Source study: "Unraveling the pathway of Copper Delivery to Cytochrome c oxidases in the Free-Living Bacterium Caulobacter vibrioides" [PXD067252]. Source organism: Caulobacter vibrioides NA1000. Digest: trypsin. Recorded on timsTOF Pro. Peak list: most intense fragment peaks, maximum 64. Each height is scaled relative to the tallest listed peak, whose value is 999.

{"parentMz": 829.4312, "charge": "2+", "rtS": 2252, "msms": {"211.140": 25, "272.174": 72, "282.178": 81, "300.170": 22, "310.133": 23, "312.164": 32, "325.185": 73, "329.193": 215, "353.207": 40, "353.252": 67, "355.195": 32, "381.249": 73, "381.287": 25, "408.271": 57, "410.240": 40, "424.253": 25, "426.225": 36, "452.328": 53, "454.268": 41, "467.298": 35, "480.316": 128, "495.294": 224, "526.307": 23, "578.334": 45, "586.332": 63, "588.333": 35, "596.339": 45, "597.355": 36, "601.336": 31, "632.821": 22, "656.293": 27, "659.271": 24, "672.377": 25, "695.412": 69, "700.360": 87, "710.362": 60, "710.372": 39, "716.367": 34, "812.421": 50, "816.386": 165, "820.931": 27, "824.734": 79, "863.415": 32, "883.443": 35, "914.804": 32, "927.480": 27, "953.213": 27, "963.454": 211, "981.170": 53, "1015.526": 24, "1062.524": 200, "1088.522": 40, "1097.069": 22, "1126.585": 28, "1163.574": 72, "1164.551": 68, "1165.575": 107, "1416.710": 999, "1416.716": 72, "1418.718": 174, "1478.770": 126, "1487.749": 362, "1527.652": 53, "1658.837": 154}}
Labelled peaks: y3-NH3 = 312.164 | internal-APGV = 325.185 | y3 = 329.193 | internal-PGVTV = 454.268 | a6 = 467.298 | b6 = 495.294 | b7-H2O = 578.334 | y6 = 586.332 | b7 = 596.339 | internal-PGVTVF = 601.336 | b8 = 695.412 | y8 = 816.386 | precursor-NH3++ = 820.931 | y9 = 963.454 | y10 = 1062.524 | y11 = 1163.574 | y14 = 1416.710 | y15 = 1487.749
Sequence: VAAPGVTVFDDGSIPGR
Assignment confidence: very high, 99%
Formula: C73H116N20O24; Theoretical neutral mass: 1656.8471 Da; Explained intensity: 55%; Bonds covered: 8 of 16; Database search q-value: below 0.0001; Measured neutral mass: 1656.848 Da; Order not shown by the fragments: V1-A2, P4-V6, G12-I14, P15-R17